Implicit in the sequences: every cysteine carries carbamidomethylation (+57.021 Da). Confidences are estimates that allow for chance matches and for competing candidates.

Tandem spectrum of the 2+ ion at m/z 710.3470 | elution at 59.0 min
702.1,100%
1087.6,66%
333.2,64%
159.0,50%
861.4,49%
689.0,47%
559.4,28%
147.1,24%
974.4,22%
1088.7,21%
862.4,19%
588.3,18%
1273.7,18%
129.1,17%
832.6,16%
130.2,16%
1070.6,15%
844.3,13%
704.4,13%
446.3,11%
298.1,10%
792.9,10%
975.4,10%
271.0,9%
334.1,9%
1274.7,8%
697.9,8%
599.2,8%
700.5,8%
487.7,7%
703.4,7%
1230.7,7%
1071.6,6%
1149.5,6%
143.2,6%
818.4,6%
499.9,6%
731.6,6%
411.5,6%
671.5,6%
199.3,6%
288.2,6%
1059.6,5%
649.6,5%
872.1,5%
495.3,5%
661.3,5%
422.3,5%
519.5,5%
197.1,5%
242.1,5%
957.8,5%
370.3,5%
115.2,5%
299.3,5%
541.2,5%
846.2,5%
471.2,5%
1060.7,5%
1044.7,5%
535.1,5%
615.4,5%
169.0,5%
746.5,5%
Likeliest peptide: (carb)-ARDSDTGDLLWK (uncertain, 45%)
Precursor neutral mass: 1418.679 Da
What each peak is: {"y1 +K": 147.1, "y2 +W": 333.2, "y3 +L": 446.3, "y4 +L": 559.4, "y6 +GD": 731.6, "y7 +T": 832.6, "y10 +DSD": 1149.5, "b1 +(carb)-A": 115.2, "b2 +R": 271.0, "b5 +DSD": 588.3, "b7 +TG": 746.5, "b8 +D": 861.4, "b9 +L": 974.4, "b10 +L": 1087.6, "b11 +W": 1273.7, "y1-H2O": 129.1, "b6-H2O": 671.5, "b8-NH3": 844.3, "b10-NH3": 1070.6, "a6": 661.3, "a10": 1059.6, "imm W": 159.0, "b8 iso1": 862.4, "b9 iso1": 975.4, "b10-NH3 iso1": 1071.6, "b10 iso1": 1088.7, "b11 iso1": 1274.7}

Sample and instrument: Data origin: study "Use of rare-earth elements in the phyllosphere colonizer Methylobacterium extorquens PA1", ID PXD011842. This one is from Methylorubrum extorquens PA1. The sample: strain: PA1; material: bacterial cells; setting: in planta (Arabidopsis thaliana phyllosphere). Cleaved with trypsin. Acquired on Orbitrap Fusion with HCD. Fragment masses are of low resolution, good to about 0.5 m/z.